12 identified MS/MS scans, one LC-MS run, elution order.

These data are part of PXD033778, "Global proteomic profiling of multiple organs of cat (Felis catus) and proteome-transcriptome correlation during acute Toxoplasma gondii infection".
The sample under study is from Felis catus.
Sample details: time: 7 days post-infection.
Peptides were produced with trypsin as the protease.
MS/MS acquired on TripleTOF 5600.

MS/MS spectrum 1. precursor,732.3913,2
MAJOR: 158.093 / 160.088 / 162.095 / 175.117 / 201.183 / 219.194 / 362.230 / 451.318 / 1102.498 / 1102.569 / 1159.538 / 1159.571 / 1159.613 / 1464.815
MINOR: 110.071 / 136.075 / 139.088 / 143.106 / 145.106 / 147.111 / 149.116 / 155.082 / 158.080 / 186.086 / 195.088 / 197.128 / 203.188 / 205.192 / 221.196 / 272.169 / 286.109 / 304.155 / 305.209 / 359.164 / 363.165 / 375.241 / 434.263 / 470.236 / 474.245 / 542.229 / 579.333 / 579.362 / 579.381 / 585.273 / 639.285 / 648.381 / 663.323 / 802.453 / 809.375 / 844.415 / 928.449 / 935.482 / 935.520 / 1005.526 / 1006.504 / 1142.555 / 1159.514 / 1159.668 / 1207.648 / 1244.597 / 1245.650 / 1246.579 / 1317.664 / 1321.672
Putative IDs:
- [iTRAQ8plex]-GPPVFTQEER - probable
Modified residues: an iTRAQ 8-plex tag on the N-terminus | Bonds covered: 4 of 9 | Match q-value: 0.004
Ion assignments: 175.117 is y1, 304.155 is y2, 809.375 is y6, 1102.569 is y9, 362.230 is b1, 158.093 is y1-NH3, 305.209 is cleaved tag

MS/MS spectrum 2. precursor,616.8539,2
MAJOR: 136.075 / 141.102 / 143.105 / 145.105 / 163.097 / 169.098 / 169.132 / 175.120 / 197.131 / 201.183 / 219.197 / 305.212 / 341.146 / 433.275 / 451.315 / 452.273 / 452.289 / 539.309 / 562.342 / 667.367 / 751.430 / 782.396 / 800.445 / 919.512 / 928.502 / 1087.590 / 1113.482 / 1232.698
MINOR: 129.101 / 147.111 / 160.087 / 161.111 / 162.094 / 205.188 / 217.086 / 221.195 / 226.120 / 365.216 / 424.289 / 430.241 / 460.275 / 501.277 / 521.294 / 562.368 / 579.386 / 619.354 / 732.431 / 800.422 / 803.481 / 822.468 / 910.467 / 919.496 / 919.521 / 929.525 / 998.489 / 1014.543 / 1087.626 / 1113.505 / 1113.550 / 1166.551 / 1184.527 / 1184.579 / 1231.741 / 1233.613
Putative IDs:
- [iTRAQ8plex]-QWLAPASR - probable
Modified residues: an iTRAQ 8-plex tag on the N-terminus | Bonds covered: 5 of 7 | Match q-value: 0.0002
Ion assignments: 175.120 is y1, 430.241 is y4, 501.277 is y5, 800.445 is y7, 433.275 is b1, 619.354 is b2, 732.431 is b3, 803.481 is b4, 305.212 is cleaved tag

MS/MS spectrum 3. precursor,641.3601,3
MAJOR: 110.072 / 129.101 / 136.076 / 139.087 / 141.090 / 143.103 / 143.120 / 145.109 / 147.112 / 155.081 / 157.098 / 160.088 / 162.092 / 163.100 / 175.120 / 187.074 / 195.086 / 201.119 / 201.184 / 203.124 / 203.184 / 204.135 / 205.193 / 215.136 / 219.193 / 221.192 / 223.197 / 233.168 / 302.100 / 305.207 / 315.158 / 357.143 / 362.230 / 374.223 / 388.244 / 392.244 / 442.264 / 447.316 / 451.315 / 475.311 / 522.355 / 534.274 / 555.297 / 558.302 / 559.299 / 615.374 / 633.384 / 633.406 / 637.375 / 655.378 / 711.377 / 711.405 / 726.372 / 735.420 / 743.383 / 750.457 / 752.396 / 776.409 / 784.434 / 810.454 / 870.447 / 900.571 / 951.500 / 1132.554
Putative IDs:
- [iTRAQ8plex]-TYSSNTTLLDAK[iTRAQ8plex] - probable
Modified residues: an iTRAQ 8-plex tag on the N-terminus and an iTRAQ 8-plex tag on K12 | Bonds covered: 5 of 11 | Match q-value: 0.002
Ion assignments: 451.315 is y1, 522.355 is y2, 637.375 is y3, 750.457 is y4, 743.383 is b4, 136.076 is immonium Y

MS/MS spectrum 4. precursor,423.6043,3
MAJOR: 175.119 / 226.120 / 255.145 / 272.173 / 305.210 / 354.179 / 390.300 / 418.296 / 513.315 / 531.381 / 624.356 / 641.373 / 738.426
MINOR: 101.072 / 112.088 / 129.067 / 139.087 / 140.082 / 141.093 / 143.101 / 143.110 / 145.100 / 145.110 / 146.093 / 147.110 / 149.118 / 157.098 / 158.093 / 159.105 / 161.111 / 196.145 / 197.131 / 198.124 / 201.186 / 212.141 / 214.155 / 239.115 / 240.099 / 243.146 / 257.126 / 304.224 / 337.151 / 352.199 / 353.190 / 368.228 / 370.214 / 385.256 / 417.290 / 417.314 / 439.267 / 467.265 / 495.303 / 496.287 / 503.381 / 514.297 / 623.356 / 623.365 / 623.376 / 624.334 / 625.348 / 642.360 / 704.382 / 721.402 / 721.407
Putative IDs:
- [iTRAQ8plex]-ILPQQLPR - confident
Modified residues: an iTRAQ 8-plex tag on the N-terminus | Bonds covered: 7 of 7 | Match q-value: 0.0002
Ion assignments: 175.119 is y1, 272.173 is y2, 385.256 is y3, 513.315 is y4, 641.373 is y5, 738.426 is y6, 418.296 is b1, 531.381 is b2, 158.093 is y1-NH3, 255.145 is y2-NH3, 368.228 is y3-NH3, 495.303 is y4-H2O, 496.287 is y4-NH3, 721.402 is y6-NH3, 390.300 is a1, 503.381 is a2, 198.124 is int(PQ-CO), 226.120 is int(PQ), 257.126 is int(QQ), 354.179 is int(PQQ), 467.265 is int(LPQQ), 101.072 is immonium Q, 112.088 is immonium R-NH3

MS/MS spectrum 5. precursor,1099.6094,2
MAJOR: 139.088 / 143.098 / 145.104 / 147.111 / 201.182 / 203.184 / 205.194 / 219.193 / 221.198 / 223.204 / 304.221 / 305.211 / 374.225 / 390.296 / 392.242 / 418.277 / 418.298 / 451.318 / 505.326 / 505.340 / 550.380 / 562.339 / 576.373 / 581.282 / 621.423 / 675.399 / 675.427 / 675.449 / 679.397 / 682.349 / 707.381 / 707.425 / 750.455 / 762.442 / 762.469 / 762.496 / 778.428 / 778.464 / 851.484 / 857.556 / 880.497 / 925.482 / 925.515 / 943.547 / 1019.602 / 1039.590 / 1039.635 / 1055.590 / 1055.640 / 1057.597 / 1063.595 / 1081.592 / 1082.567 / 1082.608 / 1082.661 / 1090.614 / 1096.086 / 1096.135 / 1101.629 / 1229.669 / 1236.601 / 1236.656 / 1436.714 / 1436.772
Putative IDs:
- [iTRAQ8plex]-SLGLSLSGGEQEDAVK[iTRAQ8plex] - confident
Modified residues: an iTRAQ 8-plex tag on the N-terminus and an iTRAQ 8-plex tag on K16 | Bonds covered: 9 of 15 | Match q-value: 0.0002
Ion assignments: 451.318 is y1, 550.380 is y2, 621.423 is y3, 1236.656 is y9, 1436.772 is y11, 392.242 is b1, 505.326 is b2, 675.427 is b4, 762.469 is b5, 1019.602 is b8, 857.556 is b6-H2O, 1090.614 is precursor-H2O²⁺, 305.211 is cleaved tag

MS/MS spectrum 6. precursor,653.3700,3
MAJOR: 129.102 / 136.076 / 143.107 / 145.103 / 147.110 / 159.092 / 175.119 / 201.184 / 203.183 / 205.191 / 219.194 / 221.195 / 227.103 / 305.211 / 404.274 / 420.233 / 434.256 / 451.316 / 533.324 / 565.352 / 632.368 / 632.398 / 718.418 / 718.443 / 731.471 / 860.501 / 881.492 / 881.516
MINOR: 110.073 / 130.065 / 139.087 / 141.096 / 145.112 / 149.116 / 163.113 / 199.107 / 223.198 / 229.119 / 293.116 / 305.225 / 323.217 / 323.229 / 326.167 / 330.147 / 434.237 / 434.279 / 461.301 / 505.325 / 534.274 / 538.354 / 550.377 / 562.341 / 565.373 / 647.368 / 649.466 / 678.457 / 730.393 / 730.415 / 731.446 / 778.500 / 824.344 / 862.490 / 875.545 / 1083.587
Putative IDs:
- [iTRAQ8plex]-VGTVGYMAPEVVK[iTRAQ8plex] - probable
Modified residues: an iTRAQ 8-plex tag on the N-terminus and an iTRAQ 8-plex tag on K13 | Bonds covered: 10 of 12 | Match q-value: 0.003
Ion assignments: 451.316 is y1, 550.377 is y2, 649.466 is y3, 778.500 is y4, 875.545 is y5, 404.274 is b1, 461.301 is b2, 562.341 is b3, 718.443 is b5, 881.492 is b6, 1083.587 is b8, 647.368 is precursor-H2O³⁺, 326.167 is int(PEV), 136.076 is immonium Y, 305.211 is cleaved tag

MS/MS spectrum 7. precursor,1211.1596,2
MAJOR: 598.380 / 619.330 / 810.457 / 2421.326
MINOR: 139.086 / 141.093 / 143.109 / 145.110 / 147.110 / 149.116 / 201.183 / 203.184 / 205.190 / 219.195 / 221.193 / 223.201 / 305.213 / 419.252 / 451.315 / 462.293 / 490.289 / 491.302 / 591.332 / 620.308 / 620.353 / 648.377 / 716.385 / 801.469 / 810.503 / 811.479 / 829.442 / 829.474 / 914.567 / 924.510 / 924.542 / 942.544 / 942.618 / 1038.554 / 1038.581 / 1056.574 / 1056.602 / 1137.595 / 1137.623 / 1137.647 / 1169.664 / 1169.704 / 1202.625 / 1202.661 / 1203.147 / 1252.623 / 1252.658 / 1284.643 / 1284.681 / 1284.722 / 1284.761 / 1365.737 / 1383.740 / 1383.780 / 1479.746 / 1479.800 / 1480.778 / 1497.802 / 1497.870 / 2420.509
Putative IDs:
- [iTRAQ8plex]-NAEPLINLDVNNPDFK[iTRAQ8plex] - confident
Modified residues: an iTRAQ 8-plex tag on the N-terminus and an iTRAQ 8-plex tag on K16 | Bonds covered: 14 of 15 | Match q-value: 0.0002
Ion assignments: 451.315 is y1, 598.380 is y2, 810.457 is y4, 924.510 is y5, 1038.554 is y6, 1137.623 is y7, 1252.658 is y8, 1365.737 is y9, 1479.800 is y10, 419.252 is b1, 490.289 is b2, 619.330 is b3, 716.385 is b4, 829.474 is b5, 942.544 is b6, 1056.602 is b7, 1169.664 is b8, 1284.722 is b9, 1383.780 is b10, 1497.802 is b11, 924.542 is b6-H2O, 1038.581 is b7-H2O, 1480.778 is b11-NH3, 462.293 is a2, 591.332 is a3, 1202.661 is precursor-NH3²⁺, 2421.326 is precursor, 305.213 is cleaved tag

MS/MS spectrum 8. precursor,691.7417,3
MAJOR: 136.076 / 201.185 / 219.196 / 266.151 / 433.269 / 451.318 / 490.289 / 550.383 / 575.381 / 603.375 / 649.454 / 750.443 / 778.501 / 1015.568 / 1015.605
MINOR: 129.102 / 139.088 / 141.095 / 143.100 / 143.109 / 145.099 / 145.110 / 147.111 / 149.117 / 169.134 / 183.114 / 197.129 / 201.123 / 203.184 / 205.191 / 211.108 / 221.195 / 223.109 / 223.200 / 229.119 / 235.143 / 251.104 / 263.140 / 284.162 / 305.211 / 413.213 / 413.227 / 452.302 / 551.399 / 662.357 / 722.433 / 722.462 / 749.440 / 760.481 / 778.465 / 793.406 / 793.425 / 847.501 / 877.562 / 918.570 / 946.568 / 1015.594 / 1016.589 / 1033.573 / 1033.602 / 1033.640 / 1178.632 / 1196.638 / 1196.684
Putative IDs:
- [iTRAQ8plex]-QGIFPVSYVEVVK[iTRAQ8plex] - confident
Modified residues: an iTRAQ 8-plex tag on the N-terminus and an iTRAQ 8-plex tag on K13 | Bonds covered: 12 of 12 | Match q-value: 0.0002
Ion assignments: 451.318 is y1, 550.383 is y2, 649.454 is y3, 778.501 is y4, 877.562 is y5, 433.269 is b1, 490.289 is b2, 603.375 is b3, 750.443 is b4, 847.501 is b5, 946.568 is b6, 1033.602 is b7, 760.481 is y4-H2O, 1015.594 is b7-H2O, 1016.589 is b7-NH3, 1178.632 is b8-H2O, 575.381 is a3, 918.570 is a6, 169.134 is int(PV-CO), 197.129 is int(PV), 201.123 is int(VE-CO), 211.108 is int(VE-H2O), 223.109 is int(SY-CO), 229.119 is int(VE), 235.143 is int(YV-CO), 251.104 is int(SY), 263.140 is int(YV), 266.151 is int(PVS-H2O), 284.162 is int(PVS), 136.076 is immonium Y, 305.211 is cleaved tag

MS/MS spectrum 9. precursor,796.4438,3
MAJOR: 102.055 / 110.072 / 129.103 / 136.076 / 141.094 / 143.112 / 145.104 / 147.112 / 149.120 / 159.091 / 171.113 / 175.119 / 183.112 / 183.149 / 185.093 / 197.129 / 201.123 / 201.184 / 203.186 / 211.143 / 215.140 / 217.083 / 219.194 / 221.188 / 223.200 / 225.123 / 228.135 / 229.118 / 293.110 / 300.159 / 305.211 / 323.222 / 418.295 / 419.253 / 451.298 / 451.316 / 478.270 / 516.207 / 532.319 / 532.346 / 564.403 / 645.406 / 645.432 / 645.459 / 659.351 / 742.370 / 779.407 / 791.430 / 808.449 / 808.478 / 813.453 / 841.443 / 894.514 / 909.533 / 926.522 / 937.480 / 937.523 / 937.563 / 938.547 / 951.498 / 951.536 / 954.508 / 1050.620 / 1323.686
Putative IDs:
- [iTRAQ8plex]-NLLYELSEGIGSENLK[iTRAQ8plex] - confident
Modified residues: an iTRAQ 8-plex tag on the N-terminus and an iTRAQ 8-plex tag on K16 | Bonds covered: 11 of 15 | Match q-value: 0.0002
Ion assignments: 451.316 is y1, 564.403 is y2, 894.514 is y5, 951.536 is y6, 419.253 is b1, 532.346 is b2, 645.432 is b3, 808.478 is b4, 937.523 is b5, 1050.620 is b6, 1323.686 is b9, 909.533 is a5, 102.055 is immonium E, 136.076 is immonium Y, 305.211 is cleaved tag

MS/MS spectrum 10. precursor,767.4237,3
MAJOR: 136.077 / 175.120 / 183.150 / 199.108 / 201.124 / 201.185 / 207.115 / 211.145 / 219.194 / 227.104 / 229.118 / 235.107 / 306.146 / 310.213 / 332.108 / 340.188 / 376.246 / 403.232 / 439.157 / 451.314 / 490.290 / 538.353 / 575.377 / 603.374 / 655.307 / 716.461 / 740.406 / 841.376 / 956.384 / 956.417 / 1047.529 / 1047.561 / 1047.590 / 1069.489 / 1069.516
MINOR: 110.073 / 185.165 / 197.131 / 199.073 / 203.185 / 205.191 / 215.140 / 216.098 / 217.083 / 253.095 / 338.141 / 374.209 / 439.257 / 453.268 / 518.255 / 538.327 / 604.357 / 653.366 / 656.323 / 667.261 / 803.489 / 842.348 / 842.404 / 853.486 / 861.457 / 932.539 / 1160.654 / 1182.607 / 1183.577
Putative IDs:
- [iTRAQ8plex]-ANLISEDIESAISDSK[iTRAQ8plex] - probable
Modified residues: an iTRAQ 8-plex tag on the N-terminus and an iTRAQ 8-plex tag on K16 | Bonds covered: 13 of 15 | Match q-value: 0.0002
Ion assignments: 451.314 is y1, 538.353 is y2, 653.366 is y3, 740.406 is y4, 853.486 is y5, 376.246 is b1, 490.290 is b2, 603.374 is b3, 716.461 is b4, 803.489 is b5, 932.539 is b6, 1047.561 is b7, 1160.654 is b8, 575.377 is a3, 332.108 is int(SED)

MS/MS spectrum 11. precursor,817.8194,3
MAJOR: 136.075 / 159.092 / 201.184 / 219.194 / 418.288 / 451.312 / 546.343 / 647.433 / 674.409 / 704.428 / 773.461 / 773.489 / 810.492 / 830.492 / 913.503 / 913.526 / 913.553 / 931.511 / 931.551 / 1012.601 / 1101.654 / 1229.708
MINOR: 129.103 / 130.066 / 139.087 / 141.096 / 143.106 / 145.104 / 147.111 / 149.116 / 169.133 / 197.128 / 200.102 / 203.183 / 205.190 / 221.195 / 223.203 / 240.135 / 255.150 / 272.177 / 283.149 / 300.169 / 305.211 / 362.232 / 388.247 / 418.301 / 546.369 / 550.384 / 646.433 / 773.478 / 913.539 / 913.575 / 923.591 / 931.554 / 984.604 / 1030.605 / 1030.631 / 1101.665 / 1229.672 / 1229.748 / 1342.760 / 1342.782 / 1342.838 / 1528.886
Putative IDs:
- [iTRAQ8plex]-LQQVGTVAQLWIYPVK[iTRAQ8plex] - confident
Modified residues: an iTRAQ 8-plex tag on the N-terminus and an iTRAQ 8-plex tag on K16 | Bonds covered: 15 of 15 | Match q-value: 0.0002
Ion assignments: 451.312 is y1, 550.384 is y2, 647.433 is y3, 810.492 is y4, 923.591 is y5, 418.301 is b1, 546.343 is b2, 674.409 is b3, 773.478 is b4, 830.492 is b5, 931.551 is b6, 1030.631 is b7, 1101.654 is b8, 1229.708 is b9, 1342.782 is b10, 1528.886 is b11, 913.539 is b6-H2O, 1012.601 is b7-H2O, 169.133 is int(PV-CO), 197.128 is int(PV), 200.102 is int(AQ), 272.177 is int(LW-CO), 300.169 is int(LW), 136.075 is immonium Y, 159.092 is immonium W, 305.211 is cleaved tag

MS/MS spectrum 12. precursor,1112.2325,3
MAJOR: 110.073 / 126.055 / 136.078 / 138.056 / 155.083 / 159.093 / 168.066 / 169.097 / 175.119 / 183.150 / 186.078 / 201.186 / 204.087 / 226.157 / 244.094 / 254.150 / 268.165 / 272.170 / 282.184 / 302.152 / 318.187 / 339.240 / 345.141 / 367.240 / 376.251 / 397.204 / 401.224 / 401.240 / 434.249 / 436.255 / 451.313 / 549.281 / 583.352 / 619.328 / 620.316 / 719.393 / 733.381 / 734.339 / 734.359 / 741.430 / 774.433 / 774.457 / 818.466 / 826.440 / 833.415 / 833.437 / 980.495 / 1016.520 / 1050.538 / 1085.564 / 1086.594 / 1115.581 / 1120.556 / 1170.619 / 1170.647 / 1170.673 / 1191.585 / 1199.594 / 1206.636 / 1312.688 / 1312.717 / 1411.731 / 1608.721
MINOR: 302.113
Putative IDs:
- [iTRAQ8plex]-AENNPWVTPIADQFQLGVSHVFEYIR - probable
Modified residues: an iTRAQ 8-plex tag on the N-terminus | Bonds covered: 9 of 25 | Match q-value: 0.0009
Ion assignments: 175.119 is y1, 826.440 is y6, 1050.538 is y8, 1206.636 is y10, 376.251 is b1, 619.328 is b3, 733.381 is b4, 1016.520 is b6, 1115.581 is b7, 1199.594 is b8-NH3, 282.184 is int(PIA), 110.073 is immonium H, 136.078 is immonium Y, 159.093 is immonium W